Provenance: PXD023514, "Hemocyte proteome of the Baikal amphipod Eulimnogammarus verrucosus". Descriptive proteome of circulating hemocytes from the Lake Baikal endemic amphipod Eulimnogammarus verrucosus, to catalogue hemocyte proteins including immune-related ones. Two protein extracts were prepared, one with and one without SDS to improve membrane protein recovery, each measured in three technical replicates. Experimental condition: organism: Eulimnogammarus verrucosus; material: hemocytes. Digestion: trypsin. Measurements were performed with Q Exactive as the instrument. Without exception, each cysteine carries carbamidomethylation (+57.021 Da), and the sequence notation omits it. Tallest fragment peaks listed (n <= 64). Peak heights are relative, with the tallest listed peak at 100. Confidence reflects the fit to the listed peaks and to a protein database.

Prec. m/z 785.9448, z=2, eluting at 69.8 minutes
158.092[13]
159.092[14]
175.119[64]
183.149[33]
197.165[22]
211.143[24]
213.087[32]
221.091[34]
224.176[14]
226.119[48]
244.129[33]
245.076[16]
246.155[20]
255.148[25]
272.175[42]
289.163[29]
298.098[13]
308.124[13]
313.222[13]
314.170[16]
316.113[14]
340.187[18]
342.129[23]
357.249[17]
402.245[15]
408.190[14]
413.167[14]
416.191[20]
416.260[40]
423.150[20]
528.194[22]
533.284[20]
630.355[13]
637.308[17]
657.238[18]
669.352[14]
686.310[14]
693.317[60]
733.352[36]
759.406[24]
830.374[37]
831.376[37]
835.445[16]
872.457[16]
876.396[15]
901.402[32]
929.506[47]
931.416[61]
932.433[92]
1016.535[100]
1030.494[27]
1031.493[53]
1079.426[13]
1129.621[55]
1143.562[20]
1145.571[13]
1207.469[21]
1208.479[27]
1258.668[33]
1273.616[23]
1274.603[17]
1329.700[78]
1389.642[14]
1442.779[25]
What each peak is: 1016.535 y(9)+; 1329.700 y(12)+; 175.119 y(1)+; 1129.621 y(10)+; 929.506 y(8)+; 416.260 y(3)+; 1258.668 y(11)+; 1442.779 y(13)+; 759.406 y(6)+; 314.170 internal LAE; 224.176 b(2)-H2O+; 158.092 y(1)-NH3+; 630.355 y(5)+; 313.222 b(3)+
Peptide call: KLAELSGIEVDQIR
Probability: 0.99
Monoisotopic mass: 1569.8726 Da; Mass error: +1.5 ppm; Share of listed intensity explained: 29%; Bonds covered: 10 of 13; Neutral mass: 1569.875 Da; Peptide ends: one end was not made by the enzyme; Stretches of unproven order: G7-I8, V10-D11, Q12-I13